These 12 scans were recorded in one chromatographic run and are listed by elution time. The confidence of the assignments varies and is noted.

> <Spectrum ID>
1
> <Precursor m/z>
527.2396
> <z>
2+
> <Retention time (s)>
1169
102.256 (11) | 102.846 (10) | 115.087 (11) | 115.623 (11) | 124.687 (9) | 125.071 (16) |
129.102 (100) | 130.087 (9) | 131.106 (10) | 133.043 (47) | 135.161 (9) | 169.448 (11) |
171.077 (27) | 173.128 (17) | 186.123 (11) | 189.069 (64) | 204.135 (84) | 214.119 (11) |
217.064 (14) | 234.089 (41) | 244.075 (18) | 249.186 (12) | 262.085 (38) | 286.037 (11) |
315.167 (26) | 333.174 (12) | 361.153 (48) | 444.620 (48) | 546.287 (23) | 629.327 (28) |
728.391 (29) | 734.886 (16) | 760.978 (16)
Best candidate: C[+57.0215]TVM[+15.9949]NVEGK
Confidence: almost certain, 99%
Alternative assignments: none
Matched peaks: y1-H2O at 129.102; y2 at 204.135; b3 at 361.153; a1 at 133.043; a2 at 234.089; b2 at 262.085; y7-CH4SO at 728.391; y6-CH4SO at 629.327; y3-H2O at 315.167; y5 at 546.287; b2-H2O at 244.075; y3 at 333.174; y2-H2O at 186.123; int(NV) at 214.119; y1-NH3 at 130.087

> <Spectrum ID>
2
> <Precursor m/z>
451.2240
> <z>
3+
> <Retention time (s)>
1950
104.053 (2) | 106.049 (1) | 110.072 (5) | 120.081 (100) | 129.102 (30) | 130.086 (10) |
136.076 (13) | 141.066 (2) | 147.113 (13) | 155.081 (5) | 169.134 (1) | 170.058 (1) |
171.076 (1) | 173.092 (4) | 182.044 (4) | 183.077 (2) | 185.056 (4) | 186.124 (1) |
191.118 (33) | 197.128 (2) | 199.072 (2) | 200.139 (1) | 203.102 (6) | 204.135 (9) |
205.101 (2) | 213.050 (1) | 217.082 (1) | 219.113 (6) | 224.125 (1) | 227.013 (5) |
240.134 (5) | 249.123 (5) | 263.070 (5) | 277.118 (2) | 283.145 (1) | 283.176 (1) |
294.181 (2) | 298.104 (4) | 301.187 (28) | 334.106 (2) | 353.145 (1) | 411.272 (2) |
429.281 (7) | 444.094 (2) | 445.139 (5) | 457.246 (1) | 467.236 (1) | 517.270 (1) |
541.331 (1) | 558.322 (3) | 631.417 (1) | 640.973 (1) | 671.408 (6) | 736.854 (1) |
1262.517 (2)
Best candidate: AFEADM[+15.9949]LEKPGK
Confidence: almost certain, 99%
Alternative assignments: none
Matched peaks: Imm-F at 120.081; a2 at 191.118; y1-H2O at 129.102; y3 at 301.187; y1 at 147.113; y1-NH3 at 130.086; y2 at 204.135; y4 at 429.281; b2 at 219.113; y6 at 671.408; int(PG) at 155.081; int(DM[+15.9949]) at 263.070; int(FE-CO) at 249.123; y5 at 558.322; y4-H2O at 411.272; int(ADM[+15.9949]) at 334.106; Imm-M at 104.053; int(FE) at 277.118; y8 2+ at 467.236; y2-H2O at 186.124; y3-H2O at 283.176

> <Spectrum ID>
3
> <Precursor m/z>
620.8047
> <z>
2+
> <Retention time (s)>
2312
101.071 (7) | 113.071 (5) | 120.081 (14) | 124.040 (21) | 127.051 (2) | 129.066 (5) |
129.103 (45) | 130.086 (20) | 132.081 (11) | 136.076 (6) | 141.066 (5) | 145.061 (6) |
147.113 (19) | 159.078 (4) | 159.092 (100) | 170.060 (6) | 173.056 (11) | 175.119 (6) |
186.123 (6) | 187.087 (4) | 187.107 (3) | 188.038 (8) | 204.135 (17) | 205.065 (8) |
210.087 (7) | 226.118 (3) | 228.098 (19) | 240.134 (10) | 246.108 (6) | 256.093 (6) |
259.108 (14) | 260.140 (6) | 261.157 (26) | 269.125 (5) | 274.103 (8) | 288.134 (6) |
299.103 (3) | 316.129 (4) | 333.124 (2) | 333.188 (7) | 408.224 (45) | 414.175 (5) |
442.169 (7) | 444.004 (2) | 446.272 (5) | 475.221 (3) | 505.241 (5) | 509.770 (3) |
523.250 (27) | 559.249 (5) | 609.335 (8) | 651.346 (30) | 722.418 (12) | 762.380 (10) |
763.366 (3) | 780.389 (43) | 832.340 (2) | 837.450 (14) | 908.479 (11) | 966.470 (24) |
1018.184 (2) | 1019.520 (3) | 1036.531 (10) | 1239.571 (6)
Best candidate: GM[+15.9949]QADLYIGTR
Confidence: highly likely, 90%
Alternative assignments: none
Matched peaks: y7 at 837.450; y6 at 722.418; y8 at 908.479; y9 at 1036.531; y5 at 609.335; b2 at 205.065; Imm-Q at 101.071; y3 at 333.188; Imm-Y at 136.076; y1 at 175.119; b2-CH4SO at 141.066; b3-CH4SO at 269.125; y4 at 446.272; y9-NH3 at 1019.520; y9-H2O 2+ at 509.770; b3 at 333.124
Looks chimeric with: DGTWEKDFGGK (2+, m/z 620.29): y1 at 147.113; b2 at 173.056; y2 at 204.135; y3 at 261.157; b3 at 274.103; y4 at 408.224; y5 at 523.250; y6 at 651.346; y7 at 780.389; y8 at 966.470

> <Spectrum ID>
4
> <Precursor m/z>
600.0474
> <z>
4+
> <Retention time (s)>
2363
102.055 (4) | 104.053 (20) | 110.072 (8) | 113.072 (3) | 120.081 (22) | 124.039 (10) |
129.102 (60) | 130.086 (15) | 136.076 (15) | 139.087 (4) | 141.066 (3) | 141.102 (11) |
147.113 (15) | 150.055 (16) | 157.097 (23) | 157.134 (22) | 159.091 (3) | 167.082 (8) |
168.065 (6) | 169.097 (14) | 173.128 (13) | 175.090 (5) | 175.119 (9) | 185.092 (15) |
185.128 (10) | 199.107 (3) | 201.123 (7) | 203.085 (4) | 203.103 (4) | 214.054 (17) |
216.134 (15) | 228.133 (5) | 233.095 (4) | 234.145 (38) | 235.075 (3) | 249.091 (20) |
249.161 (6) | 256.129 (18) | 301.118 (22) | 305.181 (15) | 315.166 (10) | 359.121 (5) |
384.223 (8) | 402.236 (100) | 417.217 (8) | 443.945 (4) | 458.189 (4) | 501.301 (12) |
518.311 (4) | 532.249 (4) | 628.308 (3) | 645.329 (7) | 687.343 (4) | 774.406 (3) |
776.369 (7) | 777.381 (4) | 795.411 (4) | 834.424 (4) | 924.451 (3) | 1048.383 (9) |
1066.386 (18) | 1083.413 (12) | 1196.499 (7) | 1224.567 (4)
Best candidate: AIMAANSAVTKDNWENYKGGTR
Confidence: highly likely, 90%
Alternative assignments: none
Matched peaks: a2 at 157.134; Imm-M at 104.053; Imm-Y at 136.076; b2 at 185.128; y1 at 175.119; y13-NH3 2+ at 776.369; Imm-E at 102.055; y5 at 518.311; y10 at 1224.567; y7 at 795.411; Imm-W at 159.091; y8 at 924.451

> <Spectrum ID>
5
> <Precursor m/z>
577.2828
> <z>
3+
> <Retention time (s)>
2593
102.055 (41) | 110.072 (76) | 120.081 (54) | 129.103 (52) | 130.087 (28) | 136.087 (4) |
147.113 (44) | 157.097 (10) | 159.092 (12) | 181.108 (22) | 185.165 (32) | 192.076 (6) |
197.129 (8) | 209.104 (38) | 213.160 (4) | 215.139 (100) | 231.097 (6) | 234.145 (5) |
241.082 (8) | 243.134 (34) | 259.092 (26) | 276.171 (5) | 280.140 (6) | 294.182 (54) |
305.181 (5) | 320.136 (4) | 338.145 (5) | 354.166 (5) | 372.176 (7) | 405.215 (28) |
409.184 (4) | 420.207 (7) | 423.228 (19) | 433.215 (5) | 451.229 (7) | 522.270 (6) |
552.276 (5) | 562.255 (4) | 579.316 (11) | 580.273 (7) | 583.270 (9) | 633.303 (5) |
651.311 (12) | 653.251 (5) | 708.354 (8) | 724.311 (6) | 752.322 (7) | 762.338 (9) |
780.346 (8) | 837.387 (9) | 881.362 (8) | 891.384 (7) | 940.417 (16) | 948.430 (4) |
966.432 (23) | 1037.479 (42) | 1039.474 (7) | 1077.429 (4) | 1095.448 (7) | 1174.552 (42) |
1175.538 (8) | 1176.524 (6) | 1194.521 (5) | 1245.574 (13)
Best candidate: LEEIAHAEEEGVEFK
Confidence: almost certain, 99%
Alternative assignments: none
Matched peaks: a2 at 215.139; Imm-H at 110.072; Imm-F at 120.081; y2 at 294.182; y1-H2O at 129.103; y1 at 147.113; y10 at 1174.552; y9 at 1037.479; Imm-E at 102.055; int(AH) at 209.104; b2 at 243.134; y1-NH3 at 130.087; y3-H2O at 405.215; int(EE) at 259.092; y8 at 966.432; int(AH-CO) at 181.108; y3 at 423.228; y11 at 1245.574; y5 at 579.316; int(GV) at 157.097; y7 at 837.387; y6 at 708.354; int(EE-H2O) at 241.082; b3 at 372.176; int(EIAH) at 451.229; int(AHA) at 280.140; int(EE-CO) at 231.097; int(HAE) at 338.145; y2-H2O at 276.171; b3-H2O at 354.166; int(HAE-H2O) at 320.136; int(AHAE) at 409.184; y8-H2O at 948.430
Looks chimeric with: IVGNWYDASK (2+, m/z 576.79): b2 at 213.160; y2 at 234.145; y3 at 305.181; y4 at 420.207; y5 at 583.270; y8 at 940.417

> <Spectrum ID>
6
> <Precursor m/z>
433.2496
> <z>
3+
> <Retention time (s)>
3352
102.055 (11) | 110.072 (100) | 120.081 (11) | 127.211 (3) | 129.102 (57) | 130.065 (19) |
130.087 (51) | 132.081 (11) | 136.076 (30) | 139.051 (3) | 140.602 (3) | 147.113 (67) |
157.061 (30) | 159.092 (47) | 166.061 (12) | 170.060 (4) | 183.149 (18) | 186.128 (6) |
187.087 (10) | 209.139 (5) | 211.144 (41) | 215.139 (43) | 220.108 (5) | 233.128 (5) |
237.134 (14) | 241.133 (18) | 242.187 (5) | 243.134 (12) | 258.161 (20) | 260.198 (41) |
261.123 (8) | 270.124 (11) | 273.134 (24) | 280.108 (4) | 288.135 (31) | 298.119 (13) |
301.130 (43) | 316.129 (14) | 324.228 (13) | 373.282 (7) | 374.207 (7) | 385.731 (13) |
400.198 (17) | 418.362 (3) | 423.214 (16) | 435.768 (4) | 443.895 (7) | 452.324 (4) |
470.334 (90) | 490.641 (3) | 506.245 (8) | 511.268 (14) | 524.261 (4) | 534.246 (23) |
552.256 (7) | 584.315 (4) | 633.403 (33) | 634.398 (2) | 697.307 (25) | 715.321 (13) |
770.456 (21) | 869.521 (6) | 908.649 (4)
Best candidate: IEWVHYPLLK
Confidence: almost certain, 99%
Alternative assignments: none
Matched peaks: Imm-H at 110.072; y4 at 470.334; y1 at 147.113; y1-H2O at 129.102; y1-NH3 at 130.087; Imm-W at 159.092; int(HY) at 301.130; a2 at 215.139; int(PL) at 211.144; y2 at 260.198; y5 at 633.403; int(EW-CO) at 288.135; Imm-Y at 136.076; int(HY-CO) at 273.134; y6 at 770.456; int(PL-CO) at 183.149; int(VHY) at 400.198; int(WVH) at 423.214; int(VH) at 237.134; int(EW) at 316.129; int(HYPL) at 511.268; int(EW-H2O) at 298.119; y6 2+ at 385.731; int(PLL) at 324.228; b2 at 243.134; Imm-E at 102.055; int(YP) at 261.123; y3 at 373.282; int(EWVH) at 552.256; int(YPL) at 374.207; y7 at 869.521; int(YP-CO) at 233.128; int(VH-CO) at 209.139; y2-H2O at 242.187; y9-NH3 2+ at 584.315; y4-H2O at 452.324

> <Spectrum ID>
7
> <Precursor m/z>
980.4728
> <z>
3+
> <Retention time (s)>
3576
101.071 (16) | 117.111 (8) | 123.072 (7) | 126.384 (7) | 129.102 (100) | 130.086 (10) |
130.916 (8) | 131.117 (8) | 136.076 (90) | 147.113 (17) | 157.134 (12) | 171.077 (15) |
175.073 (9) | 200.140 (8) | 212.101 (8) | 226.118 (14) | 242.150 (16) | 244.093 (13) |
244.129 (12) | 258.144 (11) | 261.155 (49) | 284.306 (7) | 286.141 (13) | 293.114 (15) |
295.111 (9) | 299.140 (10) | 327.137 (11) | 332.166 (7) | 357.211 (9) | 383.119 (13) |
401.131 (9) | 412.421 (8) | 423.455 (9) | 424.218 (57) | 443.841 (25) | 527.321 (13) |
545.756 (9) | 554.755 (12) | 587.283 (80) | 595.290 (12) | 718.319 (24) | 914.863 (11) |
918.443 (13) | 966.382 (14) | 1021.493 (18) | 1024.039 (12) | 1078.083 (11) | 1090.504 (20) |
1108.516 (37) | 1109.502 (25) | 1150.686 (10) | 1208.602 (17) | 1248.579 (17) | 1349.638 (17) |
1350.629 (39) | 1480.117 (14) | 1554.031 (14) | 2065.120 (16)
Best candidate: KIDGLYESDSVAALQTSNESLMYYNK
Confidence: highly likely, 90%
Alternative assignments: none
Matched peaks: y1-H2O at 129.102; Imm-Y at 136.076; y4 at 587.283; y3 at 424.218; y2 at 261.155; b10 at 1108.516; y5 at 718.319; b10-H2O at 1090.504; b9 at 1021.493; b13 at 1349.638; y1 at 147.113; y10 at 1248.579; Imm-Q at 101.071; int(LQ) at 242.150; int(YE) at 293.114; y7 at 918.443; b5 at 527.321; int(NE) at 244.093; int(IDG) at 286.141; y2-NH3 at 244.129; b10 2+ at 554.755; b11-H2O 2+ at 595.290; int(SVA) at 258.144; int(YY) at 327.137; int(YY-CO) at 299.140; y1-NH3 at 130.086; b3 at 357.211; b10-H2O 2+ at 545.756; int(MY) at 295.111; int(SLM) at 332.166

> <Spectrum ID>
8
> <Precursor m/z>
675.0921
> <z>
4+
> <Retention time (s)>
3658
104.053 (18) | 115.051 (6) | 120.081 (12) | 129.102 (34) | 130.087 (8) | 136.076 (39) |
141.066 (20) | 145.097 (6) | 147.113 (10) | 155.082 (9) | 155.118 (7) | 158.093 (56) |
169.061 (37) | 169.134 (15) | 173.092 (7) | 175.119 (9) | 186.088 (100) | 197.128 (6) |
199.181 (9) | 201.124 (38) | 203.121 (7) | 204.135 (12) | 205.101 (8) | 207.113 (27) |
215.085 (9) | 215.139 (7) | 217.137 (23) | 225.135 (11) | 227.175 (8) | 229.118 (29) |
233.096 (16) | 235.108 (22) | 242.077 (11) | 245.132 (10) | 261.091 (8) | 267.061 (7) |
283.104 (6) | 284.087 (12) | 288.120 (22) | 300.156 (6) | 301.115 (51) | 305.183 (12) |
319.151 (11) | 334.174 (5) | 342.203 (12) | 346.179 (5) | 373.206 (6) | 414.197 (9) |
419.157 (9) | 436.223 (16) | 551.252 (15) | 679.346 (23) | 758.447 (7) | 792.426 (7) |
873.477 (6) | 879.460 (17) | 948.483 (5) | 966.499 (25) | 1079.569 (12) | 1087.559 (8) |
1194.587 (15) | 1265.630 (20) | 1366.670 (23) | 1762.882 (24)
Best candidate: AYVMEIDLPGYTEKDVDLNLKDR
Confidence: highly likely, 90%
Alternative assignments: none
Matched peaks: y1-NH3 at 158.093; Imm-Y at 136.076; a2 at 207.113; y15 at 1762.882; b2 at 235.108; Imm-M at 104.053; int(IDL) at 342.203; y1 at 175.119; y9 at 1087.559; y6 at 758.447; y7 at 873.477; b3 at 334.174
Looks chimeric with: NADIIMTADLSSIKDMTGK (3+, m/z 675.34): y1 at 147.113; b2 at 186.088; y2 at 204.135; b3 at 301.115; y3 at 305.183; b4 at 414.197; y4 at 436.223; y7 at 792.426; y8 at 879.460; y10 at 1079.569; y12 at 1265.630

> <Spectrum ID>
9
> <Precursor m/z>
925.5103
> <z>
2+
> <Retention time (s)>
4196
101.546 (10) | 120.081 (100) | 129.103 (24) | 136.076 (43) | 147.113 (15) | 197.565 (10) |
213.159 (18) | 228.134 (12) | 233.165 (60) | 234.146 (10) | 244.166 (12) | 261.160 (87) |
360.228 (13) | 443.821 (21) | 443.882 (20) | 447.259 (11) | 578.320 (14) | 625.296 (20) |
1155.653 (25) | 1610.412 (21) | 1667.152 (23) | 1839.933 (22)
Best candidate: FLVFTSPAAQVENIVSK
Confidence: highly likely, 90%
Alternative assignments: none
Matched peaks: Imm-F at 120.081; b2 at 261.160; a2 at 233.165; y11 at 1155.653; y1-H2O at 129.103; int(LV) at 213.159; y1 at 147.113; y11 2+ at 578.320; b3 at 360.228; int(QV) at 228.134; y2 at 234.146

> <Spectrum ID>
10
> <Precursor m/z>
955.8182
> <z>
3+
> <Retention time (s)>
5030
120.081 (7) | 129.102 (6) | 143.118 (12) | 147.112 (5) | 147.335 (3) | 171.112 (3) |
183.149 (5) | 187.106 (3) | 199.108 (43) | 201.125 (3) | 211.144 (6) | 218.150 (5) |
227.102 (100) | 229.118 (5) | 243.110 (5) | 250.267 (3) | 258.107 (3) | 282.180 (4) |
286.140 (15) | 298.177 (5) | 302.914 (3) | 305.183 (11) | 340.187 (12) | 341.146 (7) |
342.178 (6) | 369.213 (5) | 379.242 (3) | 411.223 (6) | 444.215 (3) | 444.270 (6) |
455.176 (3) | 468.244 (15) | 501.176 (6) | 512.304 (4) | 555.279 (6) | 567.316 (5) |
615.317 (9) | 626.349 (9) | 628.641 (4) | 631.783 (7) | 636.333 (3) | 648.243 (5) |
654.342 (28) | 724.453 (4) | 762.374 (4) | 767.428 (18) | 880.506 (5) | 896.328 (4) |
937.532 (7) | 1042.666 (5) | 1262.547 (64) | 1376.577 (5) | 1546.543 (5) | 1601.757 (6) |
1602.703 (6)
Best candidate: SPIAEGVLLGIDVPELPENC[+57.0215]FFYSAK
Confidence: almost certain, 99%
Alternative assignments: none
Matched peaks: y10 at 1262.547; b7 at 654.342; b8 at 767.428; y4 at 468.244; int(EGV) at 286.140; int(PEL) at 340.187; y3 at 305.183; y5 at 615.317; a7 at 626.349; b10 at 937.532; y10 2+ at 631.783; int(PEN) at 341.146; Imm-F at 120.081; int(PENC[+57.0215]) at 501.176; y13 at 1601.757; y1-H2O at 129.102; int(PIAE) at 411.223; b6 at 555.279; y2 at 218.150; b4 at 369.213; y1 at 147.112; b3 at 298.177; b9 at 880.506; int(PENC[+57.0215]F) at 648.243; int(PIAEGV) at 567.316; y6 at 762.374; int(PIA) at 282.180; int(AEG) at 258.107; b7-H2O at 636.333; int(C[+57.0215]FF) at 455.176; y2-NH3 at 201.125

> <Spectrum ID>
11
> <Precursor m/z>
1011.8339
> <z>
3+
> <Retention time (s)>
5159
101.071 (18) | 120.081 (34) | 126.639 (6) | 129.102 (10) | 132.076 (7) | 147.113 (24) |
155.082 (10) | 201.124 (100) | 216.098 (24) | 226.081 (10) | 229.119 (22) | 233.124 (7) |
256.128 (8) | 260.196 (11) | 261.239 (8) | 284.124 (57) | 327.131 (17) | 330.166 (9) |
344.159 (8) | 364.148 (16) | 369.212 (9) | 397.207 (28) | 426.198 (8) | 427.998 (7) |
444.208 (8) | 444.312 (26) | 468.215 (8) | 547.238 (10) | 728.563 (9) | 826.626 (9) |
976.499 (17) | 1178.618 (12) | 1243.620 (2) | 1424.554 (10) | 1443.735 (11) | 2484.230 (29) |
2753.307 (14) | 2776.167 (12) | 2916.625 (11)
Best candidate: DITNQFTDFPGEILSLSNM[+15.9949]IDKDYIK
Confidence: about even, 60%
Alternative assignments: something unlisted - about even, 40%
Matched peaks: a2 at 201.124; int(PGE) at 284.124; Imm-F at 120.081; int(PGEI) at 397.207; y1 at 147.113; b2 at 229.119; Imm-Q at 101.071; y17 2+ at 976.499; int(FTD) at 364.148; y2 at 260.196; y1-H2O at 129.102; b3 at 330.166; b4 at 444.208; int(TNQ) at 344.159; b4-H2O at 426.198

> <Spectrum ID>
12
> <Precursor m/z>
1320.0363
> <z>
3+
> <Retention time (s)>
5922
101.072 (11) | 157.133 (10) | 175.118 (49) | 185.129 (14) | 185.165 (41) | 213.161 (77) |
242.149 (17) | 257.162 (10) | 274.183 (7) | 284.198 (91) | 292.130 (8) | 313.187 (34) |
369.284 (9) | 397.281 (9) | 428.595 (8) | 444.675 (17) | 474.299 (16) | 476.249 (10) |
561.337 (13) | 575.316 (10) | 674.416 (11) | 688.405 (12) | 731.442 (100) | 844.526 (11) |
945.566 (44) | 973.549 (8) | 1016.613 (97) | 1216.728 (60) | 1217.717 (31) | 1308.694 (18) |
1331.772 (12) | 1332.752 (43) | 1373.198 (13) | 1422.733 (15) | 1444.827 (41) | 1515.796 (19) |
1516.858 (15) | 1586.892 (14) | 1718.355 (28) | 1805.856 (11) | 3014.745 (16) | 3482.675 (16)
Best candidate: LVALQYIENAVEGGRGDSEEIQAALDSLATIGLSTVVR
Confidence: highly likely, 90%
Alternative assignments: none
Matched peaks: y7 at 731.442; y10 at 1016.613; b3 at 284.198; b2 at 213.161; y12 at 1216.728; y1 at 175.118; y9 at 945.566; a2 at 185.165; y14 at 1444.827; int(ALQ) at 313.187; int(LQ) at 242.149; y4 at 474.299; y16 at 1586.892; int(AL) at 185.129; y5 at 561.337; y13 at 1331.772; b6 at 688.405; y8 at 844.526; y6 at 674.416; Imm-Q at 101.072; y2-NH3 at 257.162; int(AL-CO) at 157.133; int(ALQY) at 476.249; b4 at 397.281; a4 at 369.284; int(QY) at 292.130; y2 at 274.183

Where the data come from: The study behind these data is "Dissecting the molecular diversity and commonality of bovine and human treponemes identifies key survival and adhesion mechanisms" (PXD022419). Conditions of this sample: material: cell pellet. Peptides were produced with trypsin as the protease. Acquired on Q Exactive.